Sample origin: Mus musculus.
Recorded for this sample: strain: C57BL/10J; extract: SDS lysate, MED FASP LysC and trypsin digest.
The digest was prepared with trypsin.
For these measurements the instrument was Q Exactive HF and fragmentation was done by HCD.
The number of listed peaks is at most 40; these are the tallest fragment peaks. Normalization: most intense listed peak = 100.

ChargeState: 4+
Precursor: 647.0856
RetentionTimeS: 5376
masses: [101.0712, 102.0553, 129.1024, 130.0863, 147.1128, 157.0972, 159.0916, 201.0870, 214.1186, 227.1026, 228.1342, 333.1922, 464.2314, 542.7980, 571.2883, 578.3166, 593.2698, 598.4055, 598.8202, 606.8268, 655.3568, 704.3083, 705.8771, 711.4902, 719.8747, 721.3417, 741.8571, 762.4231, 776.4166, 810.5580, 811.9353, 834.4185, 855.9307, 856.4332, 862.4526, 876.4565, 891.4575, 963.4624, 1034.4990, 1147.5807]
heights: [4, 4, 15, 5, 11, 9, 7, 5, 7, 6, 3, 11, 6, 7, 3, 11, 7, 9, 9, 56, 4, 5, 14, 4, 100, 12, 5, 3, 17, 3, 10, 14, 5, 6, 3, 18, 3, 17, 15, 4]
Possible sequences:
* ERQRTLGTAAAGPELAELQEMWK (0.99)
Modified residues: none | Monoisotopic mass: 2584.3068 Da | Precursor mass error: +2.5 ppm | Bond coverage: 13 of 22 | Order taken from the database: E1-A10
Peak identities:
147.1128 y_1
333.1922 y_2
464.2314 y_3
593.2698 y_4
721.3417 y_5
834.4185 y_6
963.4624 y_7
1034.4990 y_8
1147.5807 y_9
542.7980 b_10 2+
578.3166 b_11 2+
606.8268 b_12 2+
655.3568 b_13 2+
719.8747 b_14 2+
776.4166 b_15 2+
811.9353 b_16 2+
876.4565 b_17 2+
129.1024 y_1-H2O
130.0863 y_1-NH3
704.3083 y_5-NH3
102.0553 a_1
201.0870 int AE
214.1186 int AAA
227.1026 int PE
101.0712 immonium Q
159.0916 immonium W